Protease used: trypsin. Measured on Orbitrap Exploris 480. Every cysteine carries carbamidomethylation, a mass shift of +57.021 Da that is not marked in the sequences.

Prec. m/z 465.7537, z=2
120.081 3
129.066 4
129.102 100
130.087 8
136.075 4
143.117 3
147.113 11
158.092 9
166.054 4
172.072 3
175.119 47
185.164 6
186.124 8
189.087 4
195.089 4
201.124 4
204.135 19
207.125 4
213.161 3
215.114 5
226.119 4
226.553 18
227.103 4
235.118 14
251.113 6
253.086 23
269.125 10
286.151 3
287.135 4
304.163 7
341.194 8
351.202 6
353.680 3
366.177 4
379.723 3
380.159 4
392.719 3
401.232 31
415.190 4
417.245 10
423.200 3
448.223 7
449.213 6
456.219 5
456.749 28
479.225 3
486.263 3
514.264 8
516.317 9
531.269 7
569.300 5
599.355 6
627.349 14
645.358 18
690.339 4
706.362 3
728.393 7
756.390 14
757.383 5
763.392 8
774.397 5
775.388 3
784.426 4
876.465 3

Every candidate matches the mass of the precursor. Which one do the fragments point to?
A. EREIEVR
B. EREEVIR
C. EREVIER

C
The number of matched b and y ions is 7 for A, 7 for B and 11 for C.

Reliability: very strong, 99%
Peak annotations:
y1+ +R: 175.119
y2+ +E: 304.163
y3+ +I: 417.245
y4+ +V: 516.317
y5+ +E: 645.358
y6++ +R: 401.232
b2+ +ER: 286.151
b3+ +E: 415.190
b4+ +V: 514.264
b5+ +I: 627.349
b6+ +E: 756.390
y1-NH3+: 158.092
y2-NH3+: 287.135
y6-NH3+: 784.426
y6-NH3++: 392.719
b2-NH3+: 269.125
a5+: 599.355
a6+: 728.393
p-H2O++: 456.749